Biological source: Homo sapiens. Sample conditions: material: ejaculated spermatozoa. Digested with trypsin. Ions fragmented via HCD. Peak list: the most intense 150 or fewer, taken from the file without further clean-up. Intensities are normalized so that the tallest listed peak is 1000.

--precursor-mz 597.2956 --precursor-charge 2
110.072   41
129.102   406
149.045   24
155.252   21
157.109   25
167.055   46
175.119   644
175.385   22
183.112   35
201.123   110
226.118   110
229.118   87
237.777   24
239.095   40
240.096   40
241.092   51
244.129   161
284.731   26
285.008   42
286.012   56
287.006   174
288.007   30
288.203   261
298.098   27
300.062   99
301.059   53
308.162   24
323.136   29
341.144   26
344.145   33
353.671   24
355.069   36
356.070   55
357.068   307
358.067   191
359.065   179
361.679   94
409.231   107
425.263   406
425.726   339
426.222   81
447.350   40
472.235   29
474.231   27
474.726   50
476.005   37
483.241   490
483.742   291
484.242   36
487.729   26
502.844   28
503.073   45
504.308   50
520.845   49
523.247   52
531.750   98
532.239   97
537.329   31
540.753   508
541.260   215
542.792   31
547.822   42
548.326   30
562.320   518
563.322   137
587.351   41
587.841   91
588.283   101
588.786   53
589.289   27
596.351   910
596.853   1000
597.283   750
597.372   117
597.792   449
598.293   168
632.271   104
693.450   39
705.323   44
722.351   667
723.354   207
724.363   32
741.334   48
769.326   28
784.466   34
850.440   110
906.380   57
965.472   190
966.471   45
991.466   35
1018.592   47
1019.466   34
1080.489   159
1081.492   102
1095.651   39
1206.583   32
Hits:
1) IDDKC(+57.02)HHLR (0.99)
Modifications: carbamidomethylation on C5
Precursor error: -0.4 ppm
From protein: Tektin-3 (TEKT3, Q9BXF9)
Position in protein: 267-275
Residues whose order the peaks leave open: none
Labelled peaks: Imm-H at 110.072, y1-H2O at 157.109, y1 at 175.119, a2 at 201.123, b2 at 229.118, internal DK at 244.129, y2 at 288.203, internal C(+57.02)H at 298.098, b3 at 344.145, y5^2 at 361.679, y3 at 425.263, y6^2 at 425.726, b4 at 472.235, y7-H2O^2 at 474.231, y7-NH3^2 at 474.726, y7^2 at 483.241, y7^2+i at 483.742, y7^2+2i at 484.242, y8-H2O^2 at 531.750, y8-NH3^2 at 532.239, y8^2 at 540.753, y8^2+i at 541.260, y4 at 562.320, y4+i at 563.322, b5 at 632.271, y5-NH3 at 705.323, y5 at 722.351, y5+i at 723.354, y5+2i at 724.363, a6 at 741.334, b6 at 769.326, y6 at 850.440, b7 at 906.380, y7 at 965.472, y7+i at 966.471, b8 at 1019.466, y8 at 1080.489, y8+i at 1081.492